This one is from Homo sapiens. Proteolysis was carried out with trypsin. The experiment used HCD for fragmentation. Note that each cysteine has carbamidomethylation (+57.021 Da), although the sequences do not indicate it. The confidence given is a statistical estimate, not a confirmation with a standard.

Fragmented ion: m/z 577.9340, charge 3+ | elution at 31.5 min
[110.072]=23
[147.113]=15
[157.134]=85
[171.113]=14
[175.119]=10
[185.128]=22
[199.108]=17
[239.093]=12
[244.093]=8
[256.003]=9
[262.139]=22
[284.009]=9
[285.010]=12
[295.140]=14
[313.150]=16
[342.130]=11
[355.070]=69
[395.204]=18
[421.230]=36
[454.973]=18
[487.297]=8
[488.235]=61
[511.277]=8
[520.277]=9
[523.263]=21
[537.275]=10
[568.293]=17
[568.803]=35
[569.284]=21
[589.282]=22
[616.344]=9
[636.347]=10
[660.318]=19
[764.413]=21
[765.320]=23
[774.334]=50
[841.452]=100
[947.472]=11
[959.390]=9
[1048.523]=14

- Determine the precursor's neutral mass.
  1730.780 Da, which is the difference m/z − 1.00728 multiplied by 3.

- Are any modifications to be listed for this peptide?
  Yes. To report: deamidation on N3.

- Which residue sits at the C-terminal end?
  K, lysine.

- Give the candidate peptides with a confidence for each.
  #1 AIN(deam)SCHTSSLATPEDK [near certain]

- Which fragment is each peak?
  y1 147.113
y2 262.139
y4 488.235
y5 589.282
y6 660.318
y9 947.472
y10 1048.523
y14^2 774.334
b2 185.128
b9 959.390
a2 157.134
internal TP-CO 171.113
internal TP 199.108
internal PED 342.130
imm. H 110.072

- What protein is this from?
  Prolactin (PRL, P01236), residues 82 to 97.

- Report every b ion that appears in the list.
  b2 and b9.

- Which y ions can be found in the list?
  y1, y2, y4, y5, y6, y9, y10 and y14.